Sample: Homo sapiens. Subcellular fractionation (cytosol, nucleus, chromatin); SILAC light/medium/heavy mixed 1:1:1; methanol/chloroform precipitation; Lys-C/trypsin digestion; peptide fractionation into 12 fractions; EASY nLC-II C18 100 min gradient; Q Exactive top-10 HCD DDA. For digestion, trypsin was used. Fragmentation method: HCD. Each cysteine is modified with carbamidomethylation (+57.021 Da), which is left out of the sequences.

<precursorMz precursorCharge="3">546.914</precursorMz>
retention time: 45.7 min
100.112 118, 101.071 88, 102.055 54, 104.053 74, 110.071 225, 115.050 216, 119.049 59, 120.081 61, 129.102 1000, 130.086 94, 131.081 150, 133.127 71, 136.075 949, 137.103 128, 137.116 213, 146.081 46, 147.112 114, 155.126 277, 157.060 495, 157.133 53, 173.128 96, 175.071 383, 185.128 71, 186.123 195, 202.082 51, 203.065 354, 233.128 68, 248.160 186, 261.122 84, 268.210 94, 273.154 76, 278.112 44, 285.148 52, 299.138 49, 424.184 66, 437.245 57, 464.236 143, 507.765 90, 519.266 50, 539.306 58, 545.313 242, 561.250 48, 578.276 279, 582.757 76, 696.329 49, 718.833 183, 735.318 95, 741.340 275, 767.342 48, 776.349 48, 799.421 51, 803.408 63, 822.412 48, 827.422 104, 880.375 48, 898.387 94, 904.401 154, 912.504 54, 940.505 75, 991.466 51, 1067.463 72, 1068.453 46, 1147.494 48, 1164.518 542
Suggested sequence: SDSGKPYYYNSQ(+0.98)TK (confident, 98%)
PTMs: deamidation on Q12 | Molecular formula: C72H103N17O27 | Share of listed intensity explained: 60% | From protein: Pre-mRNA-processing factor 40 homolog A (PRPF40A, O75400) | Position in protein: 192-205 | Species: Homo sapiens | Measured neutral mass: 1637.720 Da | Residues whose order the peaks leave open: S3-K5, S11-Q12
Ions assigned:
- 129.10: y1-H2O
- 130.09: y1-NH3
- 136.08: imm Y
- 147.11: y1
- 175.07: a2
- 186.12: int. GK
- 202.08: int. NS
- 203.07: b2
- 233.13: int. PY-CO
- 248.16: y2
- 261.12: int. PY
- 273.15: int. SGK
- 278.11: int. YN
- 424.18: int. PYY
- 464.24: y4
- 561.25: y5-NH3
- 578.28: y5
- 582.76: y9 2+
- 718.83: y12 2+
- 741.34: y6
- 767.34: y13-H2O 2+
- 776.35: y13 2+
- 880.38: b8-H2O
- 898.39: b8
- 904.40: y7
- 1067.46: y8
- 1147.49: y9-NH3
- 1164.52: y9